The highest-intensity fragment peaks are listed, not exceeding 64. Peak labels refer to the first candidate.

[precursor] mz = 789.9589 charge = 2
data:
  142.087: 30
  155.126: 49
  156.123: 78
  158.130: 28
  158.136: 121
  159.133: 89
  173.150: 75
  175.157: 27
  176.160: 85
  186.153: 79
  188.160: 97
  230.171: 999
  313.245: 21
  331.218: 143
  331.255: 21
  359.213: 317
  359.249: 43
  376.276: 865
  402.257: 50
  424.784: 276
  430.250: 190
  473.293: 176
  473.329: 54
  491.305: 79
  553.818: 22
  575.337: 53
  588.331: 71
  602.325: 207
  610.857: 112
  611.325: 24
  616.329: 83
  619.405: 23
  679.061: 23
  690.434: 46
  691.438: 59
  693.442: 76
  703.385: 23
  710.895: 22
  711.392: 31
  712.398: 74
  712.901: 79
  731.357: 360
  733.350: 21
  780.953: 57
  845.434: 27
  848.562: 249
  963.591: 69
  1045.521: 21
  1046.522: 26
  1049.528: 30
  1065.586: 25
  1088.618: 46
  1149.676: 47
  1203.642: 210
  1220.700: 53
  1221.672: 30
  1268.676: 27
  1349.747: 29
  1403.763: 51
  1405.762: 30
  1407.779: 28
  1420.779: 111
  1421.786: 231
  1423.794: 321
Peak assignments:
* 230.171 = cleaved tag
* 331.218 = a1
* 359.213 = b1
* 359.249 = y1-NH3
* 376.276 = y1
* 402.257 = a2
* 430.250 = b2
* 473.293 = y2-H2O
* 491.305 = y2
* 575.337 = y5^2
* 588.331 = a3
* 602.325 = b6^2
* 610.857 = y6^2
* 616.329 = b3
* 731.357 = b4
* 780.953 = p-H2O^2
* 848.562 = y3
* 963.591 = y4
* 1088.618 = b5
* 1149.676 = y5
* 1203.642 = b6
* 1220.700 = y6
Hits:
1) [TMT6plex]-EAWDK[TMT6plex]DK[TMT6plex] (0.99)
Mods: a TMT 6/10/11-plex tag on the N-terminus, a TMT 6/10/11-plex tag on K5 and a TMT 6/10/11-plex tag on K7
Chemical formula: C63[13C]12H118N13[15N]3O20
Precursor mass error: +0.7 ppm
Bonds covered: 6 of 6
Protein match: Nebulin (Neb, A0A571BF58)

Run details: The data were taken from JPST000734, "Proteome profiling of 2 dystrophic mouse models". The biological material was derived from Mus musculus. Recorded for this sample: strain: C57BL/6 background; material: tibialis anterior muscle; health: mixed: healthy and Duchenne muscular dystrophy models; time: 80 weeks of age; multiplexed genotypes: wild type, mdx, mdx52 (3 mice each); fraction: IEF fraction 54. Digestion protease: trypsin. Data were collected with HCD fragmentation on Q Exactive.